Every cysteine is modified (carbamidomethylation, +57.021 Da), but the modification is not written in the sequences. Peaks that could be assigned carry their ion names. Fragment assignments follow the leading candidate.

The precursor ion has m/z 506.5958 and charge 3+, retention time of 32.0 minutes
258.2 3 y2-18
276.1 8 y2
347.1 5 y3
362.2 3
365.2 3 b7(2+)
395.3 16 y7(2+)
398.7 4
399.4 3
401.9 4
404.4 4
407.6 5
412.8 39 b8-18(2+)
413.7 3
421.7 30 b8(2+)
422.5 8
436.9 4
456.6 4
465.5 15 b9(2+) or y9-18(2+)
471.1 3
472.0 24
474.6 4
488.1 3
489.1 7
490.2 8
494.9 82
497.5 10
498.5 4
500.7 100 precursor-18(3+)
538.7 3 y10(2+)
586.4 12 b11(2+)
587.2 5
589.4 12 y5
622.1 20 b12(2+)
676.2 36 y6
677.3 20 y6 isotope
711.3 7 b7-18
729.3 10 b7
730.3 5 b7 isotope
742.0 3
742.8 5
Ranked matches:
1. QDVVEGTISELAEK | firm
Mods: none | Calculated mass: 1516.7621 Da | Error: +2.3 ppm | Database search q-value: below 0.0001 | Precursor neutral mass: 1516.766 Da | Order taken from the database: Q1-V4, E5-T7, E10-L11, E13-K14

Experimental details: Sampled organism(s): Eubacterium limosum. Sample conditions: strain: ATCC 8486; genome: CP019962.1; material: cells; treatment: gamma-butyrobetaine as growth substrate; dose: 50 mM; medium: defined anaerobic low salt medium. The protease here was trypsin. Source instrument: Orbitrap Fusion. Fragment m/z values are accurate only to about 0.5.